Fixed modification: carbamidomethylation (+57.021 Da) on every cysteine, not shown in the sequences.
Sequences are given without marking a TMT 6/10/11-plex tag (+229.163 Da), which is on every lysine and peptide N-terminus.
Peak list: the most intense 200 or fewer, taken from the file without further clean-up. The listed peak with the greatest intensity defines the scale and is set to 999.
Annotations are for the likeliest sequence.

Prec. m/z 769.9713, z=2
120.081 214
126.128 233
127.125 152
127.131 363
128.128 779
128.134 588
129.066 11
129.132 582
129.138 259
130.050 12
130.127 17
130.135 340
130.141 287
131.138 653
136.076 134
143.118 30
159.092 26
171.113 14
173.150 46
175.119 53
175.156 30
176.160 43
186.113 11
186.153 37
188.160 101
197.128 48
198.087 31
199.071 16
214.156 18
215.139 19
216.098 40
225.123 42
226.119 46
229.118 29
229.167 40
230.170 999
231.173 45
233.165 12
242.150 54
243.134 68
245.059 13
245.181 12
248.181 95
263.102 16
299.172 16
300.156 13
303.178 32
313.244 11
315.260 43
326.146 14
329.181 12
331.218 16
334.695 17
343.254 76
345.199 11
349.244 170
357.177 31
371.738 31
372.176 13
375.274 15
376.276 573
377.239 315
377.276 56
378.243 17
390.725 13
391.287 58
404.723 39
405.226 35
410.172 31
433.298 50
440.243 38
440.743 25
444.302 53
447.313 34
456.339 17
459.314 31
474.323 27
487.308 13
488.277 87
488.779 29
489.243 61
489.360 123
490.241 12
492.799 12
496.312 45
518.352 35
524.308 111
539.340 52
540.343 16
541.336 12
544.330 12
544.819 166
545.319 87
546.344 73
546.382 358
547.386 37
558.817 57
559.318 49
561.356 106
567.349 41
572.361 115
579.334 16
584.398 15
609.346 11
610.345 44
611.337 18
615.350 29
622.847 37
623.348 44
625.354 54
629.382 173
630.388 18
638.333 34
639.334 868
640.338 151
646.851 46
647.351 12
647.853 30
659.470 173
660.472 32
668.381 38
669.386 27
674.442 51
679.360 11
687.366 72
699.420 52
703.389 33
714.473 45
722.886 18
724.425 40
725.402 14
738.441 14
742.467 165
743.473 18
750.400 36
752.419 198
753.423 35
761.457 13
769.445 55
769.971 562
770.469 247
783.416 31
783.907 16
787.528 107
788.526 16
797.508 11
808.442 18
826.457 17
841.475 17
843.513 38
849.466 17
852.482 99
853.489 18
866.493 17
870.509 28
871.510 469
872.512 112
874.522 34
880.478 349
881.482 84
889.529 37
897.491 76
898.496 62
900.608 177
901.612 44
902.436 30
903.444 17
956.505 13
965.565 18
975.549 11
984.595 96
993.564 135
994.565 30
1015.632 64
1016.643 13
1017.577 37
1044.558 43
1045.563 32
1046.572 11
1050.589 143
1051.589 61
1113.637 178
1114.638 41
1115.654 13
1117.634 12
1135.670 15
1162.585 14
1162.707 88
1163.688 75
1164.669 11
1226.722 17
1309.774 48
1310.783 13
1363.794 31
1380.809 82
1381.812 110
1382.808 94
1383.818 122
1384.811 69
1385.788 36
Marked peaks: 376.276 is y1 +K, 489.360 is y2 +I, 546.382 is y3 +G, 659.470 is y4 +L, 787.528 is y5 +Q, 900.608 is y6 +I, 1015.632 is y7 +D, 1162.707 is y8 +F, 377.239 is b1 +F, 524.308 is b2 +F, 639.334 is b3 +D, 752.419 is b4 +I, 880.478 is b5 +Q, 993.564 is b6 +L, 1050.589 is b7 +G, 975.549 is b6-H2O, 349.244 is a1, 496.312 is a2, 611.337 is a3, 724.425 is a4, 852.482 is a5, 965.565 is a6, 761.457 is precursor-NH3²⁺, 769.971 is precursor²⁺, 143.118 is int. LG-CO, 171.113 is int. LG, 214.156 is int. IQ-CO, 229.118 is int. DI, 242.150 is int. IQ, 263.102 is int. FD, 299.172 is int. QLG, 357.177 is int. DIQ, 120.081 is Imm-F, 230.170 is tag ion, 126.128 is tag reporter, 127.125 is tag reporter, 127.131 is tag reporter, 128.128 is tag reporter, 128.134 is tag reporter, 129.132 is tag reporter, 129.138 is tag reporter, 130.127 is tag reporter, 130.135 is tag reporter, 130.141 is tag reporter, 131.138 is tag reporter, 231.173 is tag ion iso1, 377.276 is y1 iso1, 378.243 is b1 iso1, 547.386 is y3 iso1, 640.338 is b3 iso1, 660.472 is y4 iso1, 753.423 is b4 iso1, 770.469 is precursor²⁺ iso1, 788.526 is y5 iso1, 853.489 is a5 iso1, 881.482 is b5 iso1, 901.612 is y6 iso1, 994.565 is b6 iso1, 1016.643 is y7 iso1, 1051.589 is b7 iso1
Leading candidate: FFDIQLGIK
Probability: 0.99
Modified residues: only the fixed ones; Formula: C69[13C]8H121N13[15N]2O17; Share of listed intensity explained: 64%; Bond coverage: 8 of 8; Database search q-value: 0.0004; Protein: Mammalian ependymin-related protein 1 (EPDR1, Q9UM22); Location: 191-199; Organism: Homo sapiens

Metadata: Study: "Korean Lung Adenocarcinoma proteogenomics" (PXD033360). This one is from Homo sapiens. Sample details: material: lung tissue; clinical group: never-smoker lung adenocarcinoma without EGFR or ALK alteration; extract: tryptic peptides, high-pH reversed-phase fraction, global proteome; fraction: 2. The peptides come from proteins digested with trypsin. MS instrument: Q Exactive | fragmentation: HCD.